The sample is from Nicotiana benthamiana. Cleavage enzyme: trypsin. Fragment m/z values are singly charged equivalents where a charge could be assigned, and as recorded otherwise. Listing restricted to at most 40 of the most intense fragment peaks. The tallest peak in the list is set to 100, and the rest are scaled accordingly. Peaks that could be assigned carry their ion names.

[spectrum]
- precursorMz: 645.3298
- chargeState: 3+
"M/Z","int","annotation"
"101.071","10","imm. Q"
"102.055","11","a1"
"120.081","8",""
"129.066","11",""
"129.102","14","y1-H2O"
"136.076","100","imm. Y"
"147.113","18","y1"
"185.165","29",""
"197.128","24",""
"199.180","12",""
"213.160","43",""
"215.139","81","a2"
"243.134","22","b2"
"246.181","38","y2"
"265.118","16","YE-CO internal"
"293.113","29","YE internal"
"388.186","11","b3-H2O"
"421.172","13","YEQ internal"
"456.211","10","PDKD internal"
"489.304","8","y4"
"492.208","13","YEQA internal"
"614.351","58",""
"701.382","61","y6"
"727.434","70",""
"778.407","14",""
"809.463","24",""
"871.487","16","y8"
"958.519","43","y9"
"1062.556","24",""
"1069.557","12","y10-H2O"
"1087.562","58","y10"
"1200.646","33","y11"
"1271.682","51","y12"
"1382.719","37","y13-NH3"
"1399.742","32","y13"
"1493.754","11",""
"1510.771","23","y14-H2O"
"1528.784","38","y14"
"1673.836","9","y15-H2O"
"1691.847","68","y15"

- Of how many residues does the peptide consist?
  Length: 17 residues.

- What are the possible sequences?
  {"EIYEQAIESGLPDKDVK": 0.99}

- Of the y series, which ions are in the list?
  y1, y2, y4, y6, y8, y9, y10, y11, y12, y13, y14 and y15.